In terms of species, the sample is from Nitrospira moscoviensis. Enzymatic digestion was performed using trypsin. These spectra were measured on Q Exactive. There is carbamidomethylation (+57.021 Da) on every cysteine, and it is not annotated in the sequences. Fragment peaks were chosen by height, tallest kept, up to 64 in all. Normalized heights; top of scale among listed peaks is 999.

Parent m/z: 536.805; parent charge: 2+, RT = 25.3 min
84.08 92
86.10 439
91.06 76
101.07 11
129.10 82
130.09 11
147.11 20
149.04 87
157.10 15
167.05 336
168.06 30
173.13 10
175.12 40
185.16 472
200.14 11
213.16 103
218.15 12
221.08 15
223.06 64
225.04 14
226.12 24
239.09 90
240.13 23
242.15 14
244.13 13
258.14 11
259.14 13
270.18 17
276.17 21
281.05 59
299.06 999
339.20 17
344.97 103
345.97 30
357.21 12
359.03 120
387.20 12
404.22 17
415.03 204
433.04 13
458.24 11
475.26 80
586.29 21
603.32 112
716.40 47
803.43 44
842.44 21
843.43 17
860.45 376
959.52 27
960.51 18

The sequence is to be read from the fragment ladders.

The neutral mass calculated from the precursor m/z 536.805 and charge 2+ is 1071.595 Da.

y series, C-terminal residue first, counted from water plus a proton (19.018):
y1 175.12: +156.10 = R
y2 276.17: +101.05 = T
y3 404.22: +128.05 = Q
y4 475.26: +71.04 = A
y5 603.32: +128.06 = Q
y6 716.40: +113.08 = L/I
y7 803.43: +87.03 = S
y8 860.45: +57.02 = G
y9 959.52: +99.07 = V
Step from the last y ion to MH+: 113.08 = L/I

Reading from the N-terminal end, the b series starts at a proton (1.007):
b2 213.16: +212.15 = a gap that may be L/I + V (this step gives no order)
b3 270.18: +57.02 = G
b4 357.21: +87.03 = S

Match = LVGSLQAQTR, mass (calc.) = 1071.604 Da. The masses do not tell L from I, so that choice is not read from the ladders.

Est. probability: 99%
Marked peaks:
L/I immonium	86.10
Q immonium	101.07
internal-VG-28	129.10
internal-VG	157.10
y1	175.12
a2	185.16
b2	213.16
internal-VGS-18	226.12
internal-GSL-18	240.13
internal-LQ	242.15
internal-VGS	244.13
internal-GSL	258.14
y2-17	259.14
b3	270.18
y2	276.17
b4-18	339.20
b4	357.21
y3-17	387.20
y3	404.22
y4-17	458.24
y4	475.26
y5-17	586.29
y5	603.32
y6	716.40
y7	803.43
y8-18	842.44
y8-17	843.43
y8	860.45
y9	959.52